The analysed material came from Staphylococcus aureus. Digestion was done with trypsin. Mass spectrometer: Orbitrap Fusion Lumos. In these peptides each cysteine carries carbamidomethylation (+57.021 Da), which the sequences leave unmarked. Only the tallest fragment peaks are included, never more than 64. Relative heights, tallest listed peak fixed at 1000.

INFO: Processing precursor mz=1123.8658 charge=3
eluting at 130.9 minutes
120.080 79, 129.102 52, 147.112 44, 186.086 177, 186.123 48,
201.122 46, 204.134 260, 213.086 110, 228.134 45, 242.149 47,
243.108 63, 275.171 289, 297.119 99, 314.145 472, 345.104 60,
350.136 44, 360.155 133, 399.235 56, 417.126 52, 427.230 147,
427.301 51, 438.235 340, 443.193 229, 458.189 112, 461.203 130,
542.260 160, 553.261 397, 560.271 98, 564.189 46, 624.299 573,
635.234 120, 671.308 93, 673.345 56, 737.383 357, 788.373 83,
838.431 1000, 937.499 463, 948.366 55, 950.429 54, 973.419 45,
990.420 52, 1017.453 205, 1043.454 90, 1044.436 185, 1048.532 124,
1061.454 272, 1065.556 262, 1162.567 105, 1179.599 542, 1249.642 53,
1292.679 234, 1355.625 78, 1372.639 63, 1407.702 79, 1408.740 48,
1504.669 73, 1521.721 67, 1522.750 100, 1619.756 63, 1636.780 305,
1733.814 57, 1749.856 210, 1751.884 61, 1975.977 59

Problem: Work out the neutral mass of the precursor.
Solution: 3368.576 Da; that is (m/z − 1.00728) times 3.

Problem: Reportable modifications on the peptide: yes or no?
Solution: Affirmative: deamidation on N5.

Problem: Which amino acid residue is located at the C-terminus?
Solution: Lysine, written K.

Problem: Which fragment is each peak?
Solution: 147.112 = y1, 204.134 = y2, 275.171 = y3, 438.235 = y4, 553.261 = y5, 624.299 = y6, 737.383 = y7, 838.431 = y8, 937.499 = y9, 1065.556 = y10, 1179.599 = y11, 1292.679 = y12, 1407.702 = y13, 1636.780 = y15, 1749.856 = y16, 186.086 = b2, 314.145 = b3, 427.230 = b4, 542.260 = b5, 990.420 = b9, 1061.454 = b10, 1733.814 = b16, 129.102 = y1-H2O, 186.123 = y2-H2O, 1048.532 = y10-NH3, 1162.567 = y11-NH3, 1619.756 = y15-NH3, 297.119 = b3-NH3, 1044.436 = b10-NH3, 399.235 = a4, 201.122 = TV internal, 213.086 = PD internal, 228.134 = LN internal, 242.149 = QI internal, 243.108 = NQ internal, 345.104 = DND internal, 350.136 = ADY internal, 360.155 = PDF internal, 417.126 = N(deam)EGD internal, 458.189 = LDND internal, 461.203 = PDFT internal, 560.271 = PDFTV internal, 120.080 = immonium F

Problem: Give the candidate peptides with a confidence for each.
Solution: GQQIN(deam)EGDFAPDFTVLDNDLNQVTLADYAGK - 0.99

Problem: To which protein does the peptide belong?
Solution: Thiol peroxidase (tpx, P66954), residues 15 to 45.

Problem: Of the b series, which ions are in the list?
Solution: b2, b3, b4, b5, b9, b10 and b16.